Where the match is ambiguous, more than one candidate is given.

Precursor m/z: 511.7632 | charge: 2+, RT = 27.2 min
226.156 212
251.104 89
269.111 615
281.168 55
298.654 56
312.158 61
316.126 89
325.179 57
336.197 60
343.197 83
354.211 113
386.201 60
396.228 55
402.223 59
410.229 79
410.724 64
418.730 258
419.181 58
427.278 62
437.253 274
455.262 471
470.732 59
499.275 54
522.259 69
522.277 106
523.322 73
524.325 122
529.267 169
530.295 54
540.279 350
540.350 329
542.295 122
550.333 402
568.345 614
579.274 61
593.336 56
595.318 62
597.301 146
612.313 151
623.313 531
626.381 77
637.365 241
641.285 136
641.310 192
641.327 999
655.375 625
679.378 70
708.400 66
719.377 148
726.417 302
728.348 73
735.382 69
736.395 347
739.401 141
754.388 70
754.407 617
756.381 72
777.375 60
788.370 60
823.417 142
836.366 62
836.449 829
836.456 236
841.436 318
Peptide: GEPKQTISY
Chance of being right: 99%
Competing matches: none found
Modified residues: none
Formula: C45H71N11O16
Share of listed intensity explained: 63%
Bond coverage: 6 of 8
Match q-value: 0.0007
Specificity: one end was not made by the enzyme
Interpreted peaks:
* 226.156 = PK internal
* 251.104 = y2-H2O
* 269.111 = y2
* 312.158 = b6-H2O++
* 343.197 = QTI internal
* 354.211 = PKQ internal
* 418.730 = y7++
* 455.262 = PKQT internal
* 522.259 = b5-H2O
* 540.279 = b5
* 568.345 = PKQTI internal
* 623.313 = b6-H2O
* 641.327 = b6
* 655.375 = PKQTIS internal
* 726.417 = a7
* 736.395 = b7-H2O
* 739.401 = y6
* 754.407 = b7
* 823.417 = b8-H2O
* 836.449 = y7
* 841.436 = b8

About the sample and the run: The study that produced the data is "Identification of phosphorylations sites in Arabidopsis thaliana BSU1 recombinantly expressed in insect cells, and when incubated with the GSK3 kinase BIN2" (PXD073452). Species sampled: Arabidopsis thaliana. Protein digestion was performed with chymotrypsin.